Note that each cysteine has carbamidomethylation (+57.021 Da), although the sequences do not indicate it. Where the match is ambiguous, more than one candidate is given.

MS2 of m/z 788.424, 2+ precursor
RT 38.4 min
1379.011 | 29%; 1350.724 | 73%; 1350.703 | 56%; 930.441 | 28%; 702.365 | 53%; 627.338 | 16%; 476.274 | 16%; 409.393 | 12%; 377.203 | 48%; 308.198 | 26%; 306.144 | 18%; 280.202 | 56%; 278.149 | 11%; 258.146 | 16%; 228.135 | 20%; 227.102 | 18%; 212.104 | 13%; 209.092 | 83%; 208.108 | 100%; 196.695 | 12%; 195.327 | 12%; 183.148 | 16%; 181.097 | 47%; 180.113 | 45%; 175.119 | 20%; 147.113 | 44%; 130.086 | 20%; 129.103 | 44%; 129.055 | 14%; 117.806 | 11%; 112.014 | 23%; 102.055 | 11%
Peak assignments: 102.055 -> immonium E; 129.103 -> y1-H2O; 130.086 -> y1-NH3; 147.113 -> y1; 208.108 -> b2-H2O; 209.092 -> b2-NH3; 212.104 -> int. NP; 227.102 -> int. PE; 228.135 -> int. IN; 258.146 -> y2-H2O; 306.144 -> b3-NH3; 308.198 -> int. PPL; 377.203 -> y3; 476.274 -> y4; 627.338 -> y11²⁺; 702.365 -> y6; 1350.724 -> y12
Proposed peptide: QPPPLINNPEVTEK [99%]
Modified residues: none
Molecular formula: C70H114N18O23
Calculated mass: 1574.8304 Da
Backbone bonds with an ion: 6 of 13
From protein: M20/M25/M40 family peptidase (TPE_0674, S5ZST7)
Precursor neutral mass: 1574.833 Da

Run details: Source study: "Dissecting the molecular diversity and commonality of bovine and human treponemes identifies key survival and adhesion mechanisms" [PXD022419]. Sample details: organism: Treponema pedis; material: cell pellet. Enzymatic digestion was performed using trypsin. The mass spectrometer was Q Exactive.